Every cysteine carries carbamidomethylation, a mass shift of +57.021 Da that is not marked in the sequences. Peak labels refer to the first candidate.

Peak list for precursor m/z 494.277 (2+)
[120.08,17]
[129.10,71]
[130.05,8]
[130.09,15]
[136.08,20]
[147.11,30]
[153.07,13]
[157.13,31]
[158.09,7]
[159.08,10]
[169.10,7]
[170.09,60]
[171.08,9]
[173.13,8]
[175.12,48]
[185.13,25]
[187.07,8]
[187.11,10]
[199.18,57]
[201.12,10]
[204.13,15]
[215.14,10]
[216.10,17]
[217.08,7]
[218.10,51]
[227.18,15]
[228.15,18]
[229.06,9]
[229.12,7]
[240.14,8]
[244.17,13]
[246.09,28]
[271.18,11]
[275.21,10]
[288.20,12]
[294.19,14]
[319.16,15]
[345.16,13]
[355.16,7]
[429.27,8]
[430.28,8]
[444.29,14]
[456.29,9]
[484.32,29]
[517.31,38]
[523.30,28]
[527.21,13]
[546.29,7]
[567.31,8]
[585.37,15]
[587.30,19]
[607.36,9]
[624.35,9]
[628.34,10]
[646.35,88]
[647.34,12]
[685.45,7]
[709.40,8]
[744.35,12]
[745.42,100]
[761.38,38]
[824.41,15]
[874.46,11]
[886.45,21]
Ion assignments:
147.11  y(1)
204.13  y(2)
319.16  y(3)
546.29  y(5)
647.34  y(6)
761.38  y(7)
874.46  y(8)
227.18  b(2)
129.10  y(1)-H2O
130.09  y(1)-NH3
187.11  y(2)-NH3
744.35  y(7)-NH3
824.41  b(8)-NH3
199.18  a(2)
Top hit: LLNTNIDGK
Chance of being right: 0.99
PTMs: none
Chemical formula: C42H74N12O15
Bond coverage: 7 of 8
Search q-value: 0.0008
Residues whose order the peaks leave open: N5-I6

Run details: This sample is of Sporothrix sp. origin. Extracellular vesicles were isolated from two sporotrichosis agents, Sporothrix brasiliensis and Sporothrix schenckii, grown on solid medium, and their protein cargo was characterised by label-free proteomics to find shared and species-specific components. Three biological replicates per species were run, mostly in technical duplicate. Proteolytic enzyme: trypsin. Precursors were fragmented using HCD; instrument: Orbitrap Exploris 480.